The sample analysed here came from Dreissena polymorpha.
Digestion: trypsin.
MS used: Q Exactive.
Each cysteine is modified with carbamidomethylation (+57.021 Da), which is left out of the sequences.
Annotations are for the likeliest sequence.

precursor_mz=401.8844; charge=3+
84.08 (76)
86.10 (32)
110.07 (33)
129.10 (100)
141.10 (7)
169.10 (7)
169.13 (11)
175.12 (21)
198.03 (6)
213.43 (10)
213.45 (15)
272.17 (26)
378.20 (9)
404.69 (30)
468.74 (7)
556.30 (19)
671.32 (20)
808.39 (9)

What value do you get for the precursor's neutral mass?
Applying (m/z − 1.00728) × 3 yields 1202.631 Da.

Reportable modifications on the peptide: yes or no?
No reportable modification.

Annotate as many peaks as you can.
84.08 (K-NH3 immonium); 110.07 (H immonium); 404.69 (y(6) 2+); 272.17 (y(2)); 175.12 (y(1)); 671.32 (y(5)); 556.30 (y(4)); 808.39 (y(6)); 378.20 (y(9) 3+); 169.10 (b(2)); 468.74 (y(7) 2+); 141.10 (a(2))

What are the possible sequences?
APVKHDFHPR, 0.99